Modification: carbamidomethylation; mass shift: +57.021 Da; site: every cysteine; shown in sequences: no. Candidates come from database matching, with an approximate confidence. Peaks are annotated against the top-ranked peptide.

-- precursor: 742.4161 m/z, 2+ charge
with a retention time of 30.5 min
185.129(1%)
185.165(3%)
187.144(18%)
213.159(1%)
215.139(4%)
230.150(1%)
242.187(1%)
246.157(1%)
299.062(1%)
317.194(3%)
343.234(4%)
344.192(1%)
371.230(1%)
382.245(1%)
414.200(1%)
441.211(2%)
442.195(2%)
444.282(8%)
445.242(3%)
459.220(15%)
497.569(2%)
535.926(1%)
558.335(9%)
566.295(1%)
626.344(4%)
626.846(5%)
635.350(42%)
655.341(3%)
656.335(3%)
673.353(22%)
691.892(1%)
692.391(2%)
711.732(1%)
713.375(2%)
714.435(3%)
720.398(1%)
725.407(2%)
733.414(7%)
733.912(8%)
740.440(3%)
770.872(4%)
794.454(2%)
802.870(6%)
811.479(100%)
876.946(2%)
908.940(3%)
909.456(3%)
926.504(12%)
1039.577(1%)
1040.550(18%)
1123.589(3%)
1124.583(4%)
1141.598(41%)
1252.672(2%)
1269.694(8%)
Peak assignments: 246.157 [y2 +AR]; 317.194 [y3 +A]; 811.479 [y8]; 1040.550 [y10 +ND]; 1141.598 [y11 +T]; 1269.694 [y12 +K]; 635.350 [y12++]; 691.892 [y13++ +I]; 215.139 [b2 +TI]; 343.234 [b3 +K]; 444.282 [b4 +T]; 673.353 [b6 +ND]; 926.504 [b9 +PGV]; 1039.577 [b10 +L]; 794.454 [y8-NH3]; 1123.589 [y11-H2O]; 1252.672 [y12-NH3]; 626.344 [y12-H2O++]; 655.341 [b6-H2O]; 187.144 [a2]; 733.414 [prec-H2O++]; 185.165 [int VL-CO]; 213.159 [int VL]; 230.150 [int KT]; 242.187 [int IK]; 344.192 [int KTN]; 459.220 [int KTND]; 626.846 [y12-H2O++ isotope]; 692.391 [y13++ isotope]; 733.912 [prec-H2O++ isotope]; 1124.583 [y11-H2O isotope]
Match: TIKTNDPGVLQAAR
Probability correct: 0.99
Also possible: none
Mods: none | Formula: C63H110N20O21 | Monoisotopic mass: 1482.8154 Da | Precursor mass error: +1.5 ppm | Share of listed intensity explained: 85% | Bonds covered: 9 of 13 | Protein: Cystatin-F (CST7, O76096) | Location: 41-54 | Stretches of unproven order: N5-D6, P7-V9, A13-R14

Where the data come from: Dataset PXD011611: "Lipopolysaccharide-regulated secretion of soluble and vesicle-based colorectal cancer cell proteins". In terms of species, the sample is from Homo sapiens. Recorded for this sample: health: colorectal cancer. The protease used was trypsin. Instrument = Q Exactive; fragmentation = HCD.